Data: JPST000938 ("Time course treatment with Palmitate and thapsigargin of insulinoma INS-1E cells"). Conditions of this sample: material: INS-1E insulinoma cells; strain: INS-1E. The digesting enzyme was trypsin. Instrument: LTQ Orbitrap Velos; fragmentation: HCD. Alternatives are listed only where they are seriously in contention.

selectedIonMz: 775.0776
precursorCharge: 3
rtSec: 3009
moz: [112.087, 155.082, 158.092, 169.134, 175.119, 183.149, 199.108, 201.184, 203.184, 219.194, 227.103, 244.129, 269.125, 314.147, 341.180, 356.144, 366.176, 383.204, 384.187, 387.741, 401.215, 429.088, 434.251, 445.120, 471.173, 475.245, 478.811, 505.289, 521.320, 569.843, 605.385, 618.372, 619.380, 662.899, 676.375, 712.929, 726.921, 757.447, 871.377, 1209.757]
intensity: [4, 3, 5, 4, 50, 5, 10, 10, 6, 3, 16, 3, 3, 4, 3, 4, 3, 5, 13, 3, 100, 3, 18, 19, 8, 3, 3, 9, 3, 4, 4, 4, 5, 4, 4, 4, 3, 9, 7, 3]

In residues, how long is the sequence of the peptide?
Its length is 18 residues.

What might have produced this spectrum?
[iTRAQ8plex]-EALRPIGPVSQPEEDPER
Assignment confidence: 99%

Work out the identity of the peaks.
112.087: imm. R-NH3
155.082: int GP
158.092: y1-NH3
175.119: y1
199.108: int PE-CO
227.103: int PE
314.147: y5-H2O++
341.180: int GPVS
356.144: int PEE
383.204: y3-H2O
384.187: y3-NH3
387.741: b4++
401.215: y3
434.251: b1
471.173: int PEED
505.289: b2
521.320: b7++
569.843: b8++
618.372: b3
619.380: b9++
662.899: b10++
726.921: b11++
757.447: b4-NH3
871.377: y7

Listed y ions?
y1, y3 and y7.

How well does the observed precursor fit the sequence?
Calc. m/z 775.0780, error -0.5 ppm.